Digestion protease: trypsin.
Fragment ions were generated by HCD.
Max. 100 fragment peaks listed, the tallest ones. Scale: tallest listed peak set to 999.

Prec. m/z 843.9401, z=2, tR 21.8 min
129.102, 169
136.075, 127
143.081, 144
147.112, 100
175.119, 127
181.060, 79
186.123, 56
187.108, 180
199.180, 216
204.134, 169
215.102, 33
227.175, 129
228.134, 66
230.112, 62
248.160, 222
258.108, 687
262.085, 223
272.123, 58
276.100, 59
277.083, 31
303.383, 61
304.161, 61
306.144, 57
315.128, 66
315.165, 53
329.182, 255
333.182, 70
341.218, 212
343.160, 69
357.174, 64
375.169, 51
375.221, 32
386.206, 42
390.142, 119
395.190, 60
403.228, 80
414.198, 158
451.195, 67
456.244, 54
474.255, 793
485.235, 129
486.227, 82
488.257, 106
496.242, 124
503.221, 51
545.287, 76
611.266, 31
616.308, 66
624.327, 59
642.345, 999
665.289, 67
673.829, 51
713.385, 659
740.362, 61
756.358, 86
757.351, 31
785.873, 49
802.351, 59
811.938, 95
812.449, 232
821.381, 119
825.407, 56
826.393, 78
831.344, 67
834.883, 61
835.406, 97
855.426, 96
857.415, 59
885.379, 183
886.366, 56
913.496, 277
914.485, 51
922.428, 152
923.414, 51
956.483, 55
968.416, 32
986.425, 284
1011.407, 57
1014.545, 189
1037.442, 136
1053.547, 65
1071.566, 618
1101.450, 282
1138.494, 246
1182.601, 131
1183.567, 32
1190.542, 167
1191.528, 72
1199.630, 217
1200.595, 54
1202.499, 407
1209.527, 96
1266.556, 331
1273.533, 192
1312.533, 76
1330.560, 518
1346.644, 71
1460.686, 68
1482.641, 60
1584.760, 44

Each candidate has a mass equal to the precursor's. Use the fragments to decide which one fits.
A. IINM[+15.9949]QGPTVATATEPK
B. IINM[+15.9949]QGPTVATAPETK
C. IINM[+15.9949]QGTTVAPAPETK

Choose C, IINM[+15.9949]QGTTVAPAPETK. Tally of matched b and y ions: 13 for A, 14 for B and 18 for C.

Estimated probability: 0.99
Peak identities: 129.102: y1-H2O; 147.112: y1; 199.180: a2; 227.175: b2; 228.134: int(IN); 248.160: y2; 262.085: int(NM[+15.9949]); 276.100: int(M[+15.9949]Q); 341.218: b3; 375.169: int(INM[+15.9949]); 390.142: int(NM[+15.9949]Q); 395.190: int(PAPE); 456.244: y4-H2O; 474.255: y4; 488.257: b4; 496.242: int(PAPET); 545.287: y5; 616.308: b5; 624.327: y6-H2O; 642.345: y6; 673.829: y13++; 713.385: y7; 757.351: b7-NH3; 811.938: p-CH4SO++; 812.449: y8; 857.415: b8-H2O; 913.496: y9; 956.483: b9-H2O; 1014.545: y10; 1053.547: y11-H2O; 1071.566: y11; 1182.601: y12-NH3; 1199.630: y12; 1346.644: y13; 1460.686: y14